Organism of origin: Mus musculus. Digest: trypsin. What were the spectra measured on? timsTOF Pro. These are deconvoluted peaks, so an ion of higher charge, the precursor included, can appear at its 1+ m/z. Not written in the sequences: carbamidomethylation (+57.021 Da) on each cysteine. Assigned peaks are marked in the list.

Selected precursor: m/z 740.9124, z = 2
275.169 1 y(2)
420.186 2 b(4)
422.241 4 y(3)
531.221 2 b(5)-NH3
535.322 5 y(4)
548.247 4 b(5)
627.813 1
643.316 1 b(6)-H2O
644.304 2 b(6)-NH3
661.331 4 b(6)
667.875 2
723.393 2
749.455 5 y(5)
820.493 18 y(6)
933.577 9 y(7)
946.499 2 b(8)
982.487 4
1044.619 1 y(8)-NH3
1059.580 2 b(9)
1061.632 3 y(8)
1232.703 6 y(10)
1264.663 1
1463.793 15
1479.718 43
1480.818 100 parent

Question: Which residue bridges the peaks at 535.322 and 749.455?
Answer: The interval measures 214.133 and matches lysine (K) with hydroxyisobutyrylation, residue mass 214.132.

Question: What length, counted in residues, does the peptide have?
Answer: The peptide has 12 residues.

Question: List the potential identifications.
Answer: FTGNQIAK(+86.04)LFQK (90%)

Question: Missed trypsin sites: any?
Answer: No, none.

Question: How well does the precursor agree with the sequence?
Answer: The theoretical value, m/z 740.9116, yields a relative error of +1.1 ppm.

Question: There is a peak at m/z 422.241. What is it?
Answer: It is y(3) at m/z 422.241: the last 3 residues (FQK), charge 1+.